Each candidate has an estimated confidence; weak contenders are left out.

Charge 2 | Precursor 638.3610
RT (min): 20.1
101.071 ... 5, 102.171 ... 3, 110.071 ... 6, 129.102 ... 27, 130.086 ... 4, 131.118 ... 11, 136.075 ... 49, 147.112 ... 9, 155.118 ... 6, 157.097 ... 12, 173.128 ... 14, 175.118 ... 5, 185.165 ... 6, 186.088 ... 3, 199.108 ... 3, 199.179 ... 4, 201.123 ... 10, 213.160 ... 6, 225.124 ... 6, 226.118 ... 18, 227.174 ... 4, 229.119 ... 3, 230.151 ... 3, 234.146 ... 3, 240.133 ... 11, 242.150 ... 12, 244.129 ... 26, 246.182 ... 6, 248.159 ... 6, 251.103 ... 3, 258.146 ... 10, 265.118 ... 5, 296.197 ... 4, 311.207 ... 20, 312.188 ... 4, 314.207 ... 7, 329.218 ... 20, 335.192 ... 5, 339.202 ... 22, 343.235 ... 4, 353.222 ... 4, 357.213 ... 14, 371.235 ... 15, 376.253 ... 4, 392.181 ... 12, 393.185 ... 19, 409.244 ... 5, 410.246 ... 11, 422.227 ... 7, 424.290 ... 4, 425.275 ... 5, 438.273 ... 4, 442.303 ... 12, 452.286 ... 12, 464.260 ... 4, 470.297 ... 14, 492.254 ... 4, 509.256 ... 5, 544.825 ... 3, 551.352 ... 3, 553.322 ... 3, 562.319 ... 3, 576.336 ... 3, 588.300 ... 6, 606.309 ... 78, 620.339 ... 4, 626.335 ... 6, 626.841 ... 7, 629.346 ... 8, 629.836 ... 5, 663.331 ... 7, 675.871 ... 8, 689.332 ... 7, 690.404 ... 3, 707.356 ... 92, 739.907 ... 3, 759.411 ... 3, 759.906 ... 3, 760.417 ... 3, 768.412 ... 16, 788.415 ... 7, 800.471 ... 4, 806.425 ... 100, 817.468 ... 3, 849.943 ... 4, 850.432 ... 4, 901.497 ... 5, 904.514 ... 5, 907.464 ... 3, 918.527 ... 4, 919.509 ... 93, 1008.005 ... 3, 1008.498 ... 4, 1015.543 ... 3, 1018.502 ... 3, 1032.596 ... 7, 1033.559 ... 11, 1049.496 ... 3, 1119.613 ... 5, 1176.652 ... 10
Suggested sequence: VGSILVTPSSTSK (almost certain, 99%)
Molecular formula: C55H98N14O20 | Calculated mass: 1274.7082 Da | Precursor error: -0.6 ppm | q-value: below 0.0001 | Organism: Akkermansia muciniphila | Precursor neutral mass: 1274.707 Da | Residues the ladder does not order: none
Assignments:
- 806.425: y8
- 919.509: y9
- 707.356: y7
- 606.309: y6
- 129.102: a2
- 244.129: b3
- 339.202: b4-H2O
- 329.218: a4
- 226.118: b3-H2O
- 357.213: b4
- 173.128: SI-CO internal
- 470.297: b5
- 157.097: b2
- 452.286: b5-H2O
- 442.303: a5
- 240.133: GSI-H2O internal
- 1176.652: y12
- 201.123: SI internal
- 258.146: GSI internal
- 147.112: y1
- 788.415: y8-H2O
- 314.207: SIL internal
- 1032.596: y10
- 422.227: y4
- 588.300: y6-H2O
- 213.160: LV internal
- 185.165: LV-CO internal
- 901.497: y9-H2O
- 335.192: y3
- 509.256: y5
- 227.174: IL internal
- 199.179: IL-CO internal
- 296.197: SIL-H2O internal
- 130.086: y1-NH3
- 199.108: TP internal
- 234.146: y2
- 551.352: b6-H2O

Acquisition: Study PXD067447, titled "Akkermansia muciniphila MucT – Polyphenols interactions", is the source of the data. In terms of species, the sample is from Akkermansia muciniphila ATCC BAA-835. Recorded for this sample: strain: MucT (ATCC BAA-835); material: cells; medium: basal medium; treatment: vehicle control; time: 21 h. The protein sample was treated with trypsin for digestion. Acquisition details: instrument Orbitrap Exploris 480, fragmentation HCD.